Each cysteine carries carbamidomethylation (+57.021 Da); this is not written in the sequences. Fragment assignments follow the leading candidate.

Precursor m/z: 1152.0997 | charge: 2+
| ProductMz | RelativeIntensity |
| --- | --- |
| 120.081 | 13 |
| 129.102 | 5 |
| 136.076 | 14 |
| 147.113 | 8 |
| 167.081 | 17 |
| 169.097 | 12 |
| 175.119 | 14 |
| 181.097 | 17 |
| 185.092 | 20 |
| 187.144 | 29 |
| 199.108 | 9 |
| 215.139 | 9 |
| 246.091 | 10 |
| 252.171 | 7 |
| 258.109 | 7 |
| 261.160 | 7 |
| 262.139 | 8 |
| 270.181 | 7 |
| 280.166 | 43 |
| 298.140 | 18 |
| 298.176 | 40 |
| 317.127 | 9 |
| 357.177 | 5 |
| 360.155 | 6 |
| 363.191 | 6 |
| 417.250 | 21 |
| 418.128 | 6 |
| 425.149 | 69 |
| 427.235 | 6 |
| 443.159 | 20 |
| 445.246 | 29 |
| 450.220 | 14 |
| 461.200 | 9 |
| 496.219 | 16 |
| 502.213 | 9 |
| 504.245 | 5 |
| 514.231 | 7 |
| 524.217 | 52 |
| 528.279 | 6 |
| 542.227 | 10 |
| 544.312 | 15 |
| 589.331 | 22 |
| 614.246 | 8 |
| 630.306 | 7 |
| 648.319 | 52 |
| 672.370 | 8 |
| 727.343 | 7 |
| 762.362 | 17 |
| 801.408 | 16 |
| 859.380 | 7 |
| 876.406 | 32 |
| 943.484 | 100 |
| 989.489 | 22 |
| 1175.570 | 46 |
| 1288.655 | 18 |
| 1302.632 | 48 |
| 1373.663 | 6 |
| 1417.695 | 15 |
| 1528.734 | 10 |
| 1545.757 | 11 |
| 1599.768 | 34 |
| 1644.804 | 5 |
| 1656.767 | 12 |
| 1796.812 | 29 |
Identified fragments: 147.113 y1 +K | 262.139 y2 +D | 363.191 y3 +T | 450.220 y4 +S | 648.319 y6 +PT | 762.362 y7 +N | 876.406 y8 +N | 989.489 y9 +I | 1175.570 y10 +W | 1288.655 y11 +I | 1417.695 y12 +E | 1545.757 y13 +Q | 215.139 b2 +TI | 129.102 y1-H2O | 630.306 y6-H2O | 859.380 y8-NH3 | 1528.734 y13-NH3 | 187.144 a2 | 280.166 int(IPS-H2O) | 298.176 int(IPS) | 357.177 int(VQE) | 445.246 int(PSLF) | 502.213 int(PTSTD) | 504.245 int(FVQE) | 544.312 int(PSLFV) | 672.370 int(PSLFVQ) | 120.081 F immonium
Top hit: TIPSLFVQEIWINNPTSTDK [0.99]
PTMs: none
Formula: C105H163N25O33
Monoisotopic mass: 2302.1845 Da
Matched intensity: 42%
Cleavages seen: 13 of 19
Protein match: SFRICE_041089 (LOC118274794, A0A2H1VQZ2)
Taxon: Spodoptera frugiperda

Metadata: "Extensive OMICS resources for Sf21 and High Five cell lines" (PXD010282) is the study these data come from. The study covers Spodoptera frugiperda and Trichoplusia ni. Sample details: strain: Sf21; material: cells; extract: tryptic peptides, high pH reversed-phase prefractionated; method: MaxQuant Andromeda peak list, HCD FTMS. Digested with trypsin. Peaks come from MaxQuant's processed lists, in which most multiply charged fragments are given as 1+.